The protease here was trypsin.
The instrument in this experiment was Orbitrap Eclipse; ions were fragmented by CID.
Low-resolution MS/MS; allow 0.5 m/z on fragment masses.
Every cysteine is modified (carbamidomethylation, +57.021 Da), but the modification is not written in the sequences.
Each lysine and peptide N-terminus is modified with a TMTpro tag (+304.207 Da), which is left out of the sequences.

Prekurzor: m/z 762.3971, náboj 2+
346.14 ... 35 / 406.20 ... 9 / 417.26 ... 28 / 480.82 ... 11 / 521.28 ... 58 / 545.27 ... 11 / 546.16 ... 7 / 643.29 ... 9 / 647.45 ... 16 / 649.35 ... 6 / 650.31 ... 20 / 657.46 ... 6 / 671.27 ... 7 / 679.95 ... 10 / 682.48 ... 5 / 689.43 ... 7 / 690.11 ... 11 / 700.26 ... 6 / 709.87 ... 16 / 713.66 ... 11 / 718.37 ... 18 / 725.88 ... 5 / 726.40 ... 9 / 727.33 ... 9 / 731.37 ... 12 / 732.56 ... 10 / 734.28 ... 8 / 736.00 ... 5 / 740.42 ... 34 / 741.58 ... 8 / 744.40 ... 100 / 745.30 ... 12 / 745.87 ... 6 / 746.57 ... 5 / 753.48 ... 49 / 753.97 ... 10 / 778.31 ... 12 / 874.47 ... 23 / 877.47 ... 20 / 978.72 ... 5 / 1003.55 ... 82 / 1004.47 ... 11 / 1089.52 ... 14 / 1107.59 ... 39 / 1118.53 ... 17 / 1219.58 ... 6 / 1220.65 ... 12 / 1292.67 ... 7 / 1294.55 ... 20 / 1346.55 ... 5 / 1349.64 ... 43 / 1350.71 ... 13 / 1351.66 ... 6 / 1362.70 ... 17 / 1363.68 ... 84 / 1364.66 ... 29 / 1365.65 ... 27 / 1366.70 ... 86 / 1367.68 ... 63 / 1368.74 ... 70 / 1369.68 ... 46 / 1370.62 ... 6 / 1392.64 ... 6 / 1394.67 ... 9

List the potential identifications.
TDEQVTELER
Conf.: confident, 99%
Lower-ranked matches: none

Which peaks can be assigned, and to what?
417.26 -> y3 | 647.45 -> y5 | 874.47 -> y7 | 1003.55 -> y8 | 1118.53 -> y9 | 406.20 -> b1 | 521.28 -> b2 | 650.31 -> b3 | 778.31 -> b4 | 877.47 -> b5 | 1107.59 -> b7 | 1220.65 -> b8 | 1349.64 -> b9 | 1089.52 -> b7-H2O | 753.48 -> parent-H2O++ | 1004.47 -> y8 13C | 1350.71 -> b9 13C

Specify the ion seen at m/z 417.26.
m/z: 417.26 | Ion: y3 | Description: the last 3 residues (LER), charge 1+

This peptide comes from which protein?
NACHT domain-containing protein (KY5_4494c, A0A291QD15), residues 835 to 844.

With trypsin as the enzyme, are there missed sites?
None present.